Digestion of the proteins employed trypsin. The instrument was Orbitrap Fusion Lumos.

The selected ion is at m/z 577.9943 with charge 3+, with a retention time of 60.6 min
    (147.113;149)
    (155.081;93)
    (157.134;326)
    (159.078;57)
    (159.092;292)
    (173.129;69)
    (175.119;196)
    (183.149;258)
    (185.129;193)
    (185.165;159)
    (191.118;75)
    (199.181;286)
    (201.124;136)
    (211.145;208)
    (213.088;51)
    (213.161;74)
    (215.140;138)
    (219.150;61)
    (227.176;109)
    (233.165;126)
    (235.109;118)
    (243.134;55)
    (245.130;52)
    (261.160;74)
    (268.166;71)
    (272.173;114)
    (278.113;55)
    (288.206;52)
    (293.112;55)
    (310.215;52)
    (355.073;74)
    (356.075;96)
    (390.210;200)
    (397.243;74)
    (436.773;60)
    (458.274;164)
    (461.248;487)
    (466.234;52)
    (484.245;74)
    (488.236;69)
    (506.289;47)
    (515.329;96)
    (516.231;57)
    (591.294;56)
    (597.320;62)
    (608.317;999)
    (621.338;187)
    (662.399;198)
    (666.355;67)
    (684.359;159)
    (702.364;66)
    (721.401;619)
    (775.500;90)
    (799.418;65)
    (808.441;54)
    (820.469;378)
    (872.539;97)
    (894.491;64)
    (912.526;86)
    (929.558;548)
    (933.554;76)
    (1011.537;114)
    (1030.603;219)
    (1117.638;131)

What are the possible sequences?
ALESTISPIVIFATNR (confidence 0.99)

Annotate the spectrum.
{"157.13": "a2", "173.13": "int IS-CO", "175.12": "y1", "183.15": "int PI-CO", "185.13": "b2", "185.17": "int IV-CO", "201.12": "int IS", "211.15": "int PI", "213.16": "int IV", "215.14": "int TI", "233.17": "int IF-CO", "243.13": "int LE", "261.16": "int IF", "310.22": "int PIV", "390.21": "y3", "397.24": "int SPIV", "458.27": "y8-H2O++", "461.25": "y4", "484.25": "b5-H2O", "591.29": "y5-NH3", "597.32": "b6-H2O", "608.32": "y5", "684.36": "b7-H2O", "702.36": "b7", "721.40": "y6", "799.42": "b8", "820.47": "y7", "894.49": "b9-H2O", "933.55": "y8", "1030.60": "y9", "1117.64": "y10"}

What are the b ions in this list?
b2, b7 and b8.

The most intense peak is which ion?
At m/z 608.317 the ion is y5, which denotes the last 5 residues (FATNR), charge 1+.

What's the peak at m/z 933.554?
m/z 933.554 corresponds to y8, i.e. the last 8 residues (IVIFATNR), charge 1+.